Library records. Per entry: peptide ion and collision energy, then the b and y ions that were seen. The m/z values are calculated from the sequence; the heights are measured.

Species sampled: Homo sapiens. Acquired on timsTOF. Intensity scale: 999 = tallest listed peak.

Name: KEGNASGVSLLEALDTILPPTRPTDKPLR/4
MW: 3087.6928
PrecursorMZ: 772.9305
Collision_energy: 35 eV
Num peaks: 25
385.256 259 y3+
429.209 325 b4+
472.246 654 b10++
513.351 817 y4+
528.788 446 b11++
587.278 360 b6+
590.844 502 y10++
593.309 345 b12++
628.828 320 b13++
639.370 999 y11++
644.300 228 b7+
695.912 527 y12++
742.883 380 b15++
743.368 705 b8+
752.454 487 y13++
802.978 274 y14++
830.400 355 b9+
860.491 669 y15++
917.033 233 y16++
943.484 188 b10+
952.552 639 y17++
1017.073 167 y18++
1056.568 355 b11+
1073.615 370 y19++
1185.611 243 b12+

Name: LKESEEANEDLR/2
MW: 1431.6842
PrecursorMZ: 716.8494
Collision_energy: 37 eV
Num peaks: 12
288.203 428 y2+
458.261 397 b4+
587.304 422 b5+
646.315 546 y5+
716.346 472 b6+
717.353 999 y6+
846.395 354 y7+
901.426 540 b8+
975.438 410 y8+
1062.470 385 y9+
1145.496 403 b10+
1191.512 68 y10+

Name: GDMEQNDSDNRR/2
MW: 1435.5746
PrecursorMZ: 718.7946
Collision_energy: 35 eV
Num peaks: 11
304.096 323 b3+
433.139 188 b4+
445.263 414 y3+
560.290 314 y4+
561.197 999 b5+
647.322 537 y5+
762.349 310 y6+
790.267 454 b7+
876.392 166 y7+
1004.450 506 y8+
1262.470 157 b11+

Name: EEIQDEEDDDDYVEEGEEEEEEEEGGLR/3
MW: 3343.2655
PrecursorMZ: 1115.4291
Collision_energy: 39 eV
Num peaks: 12
531.289 92 y5+
660.331 558 y6+
717.797 624 y12++
746.308 724 y13++
810.829 758 y14++
873.347 658 b7+
875.350 608 y15++
918.416 999 y8+
988.374 266 b8+
1047.459 524 y9+
1365.513 75 y23++
1595.587 433 b13+

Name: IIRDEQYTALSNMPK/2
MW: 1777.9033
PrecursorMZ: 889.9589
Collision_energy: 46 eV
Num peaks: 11
244.166 482 y2+
576.281 999 y5+
627.346 482 b5+
689.365 528 y6+
755.405 712 b6+
760.402 299 y7+
861.450 597 y8+
918.468 287 b7+
1019.516 562 b8+
1090.553 103 b9+
1535.752 287 b13+

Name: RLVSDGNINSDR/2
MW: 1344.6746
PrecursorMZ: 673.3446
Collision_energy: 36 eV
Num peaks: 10
491.221 740 y4+
571.320 999 b5+
628.341 500 b6+
742.384 823 b7+
775.369 435 y7+
890.396 759 y8+
977.428 805 y9+
1076.497 287 y10+
1171.570 370 b11+
1189.581 240 y11+

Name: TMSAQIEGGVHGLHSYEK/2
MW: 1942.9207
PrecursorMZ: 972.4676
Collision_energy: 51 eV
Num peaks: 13
320.127 893 b3+
519.223 505 b5+
526.251 658 y4+
632.307 106 b6+
663.310 811 y5+
761.350 823 b7+
776.394 270 y6+
970.474 999 y8+
1069.542 564 y9+
1111.520 764 b11+
1183.585 540 y11+
1281.626 388 b13+
1312.628 670 y12+

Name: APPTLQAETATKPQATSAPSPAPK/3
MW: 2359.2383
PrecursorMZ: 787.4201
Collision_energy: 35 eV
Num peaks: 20
367.198 480 b4+
412.255 646 y4+
480.282 300 b5+
499.287 346 y5+
576.306 539 y12++
596.340 420 y6+
608.340 333 b6+
679.377 460 b7+
690.878 646 y14++
776.920 506 y16++
808.420 206 b8+
847.441 559 b17++
855.457 493 y9+
876.960 999 y18++
926.494 486 y10+
940.989 300 y19++
975.002 599 b20++
1023.529 366 b21++
1096.582 766 y22++
1151.605 473 y12+

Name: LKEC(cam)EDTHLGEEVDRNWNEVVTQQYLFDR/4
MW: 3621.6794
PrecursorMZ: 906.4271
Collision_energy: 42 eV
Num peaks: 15
290.146 784 y2+
371.229 377 b3+
437.214 451 y3+
531.260 348 b4+
550.298 644 y4+
656.796 999 b11++
713.362 503 y5+
775.329 377 b6+
841.420 540 y6+
849.418 659 y13++
969.479 348 y7+
1113.498 666 b18++
1126.520 681 b9+
1169.595 133 y9+
1249.091 592 y20++

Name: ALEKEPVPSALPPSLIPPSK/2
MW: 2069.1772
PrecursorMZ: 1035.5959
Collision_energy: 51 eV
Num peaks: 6
428.250 730 y4+
571.309 682 b5+
767.430 999 b7+
935.556 557 y9+
1135.636 471 b11+
1303.762 634 y13+

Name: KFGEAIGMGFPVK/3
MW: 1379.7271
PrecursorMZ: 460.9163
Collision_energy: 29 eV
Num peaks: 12
246.181 486 y2+
333.192 571 b3+
343.234 507 y3+
462.235 999 b4+
490.302 507 y4+
533.272 449 b5+
547.324 360 y5+
646.356 412 b6+
678.364 270 y6+
703.377 238 b7+
735.386 782 y7+
891.439 280 b9+

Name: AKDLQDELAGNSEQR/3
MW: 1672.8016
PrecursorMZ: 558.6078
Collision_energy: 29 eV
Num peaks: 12
428.250 269 b4+
432.220 799 y3+
457.235 860 b8++
519.252 999 y4+
633.295 495 y5+
671.336 261 b6+
690.317 582 y6+
761.354 730 y7+
800.378 487 b7+
874.438 313 y8+
913.463 426 b8+
1003.480 339 y9+

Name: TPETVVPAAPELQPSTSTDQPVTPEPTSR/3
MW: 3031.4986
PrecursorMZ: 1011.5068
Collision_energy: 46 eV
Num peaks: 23
460.251 384 y4+
492.261 378 y9++
528.266 435 b5+
589.294 277 y5+
627.335 999 b6+
686.347 700 y6+
758.368 372 y14++
787.394 429 y7+
795.425 299 b8+
850.410 361 y16++
866.462 463 b9+
886.463 62 y8+
914.440 339 y17++
983.516 339 y9+
1084.029 621 y20++
1092.557 429 b11+
1111.574 186 y10+
1203.593 186 y23++
1205.641 412 b12+
1226.601 243 y11+
1333.700 135 b13+
1414.681 293 y13+
1602.761 271 y15+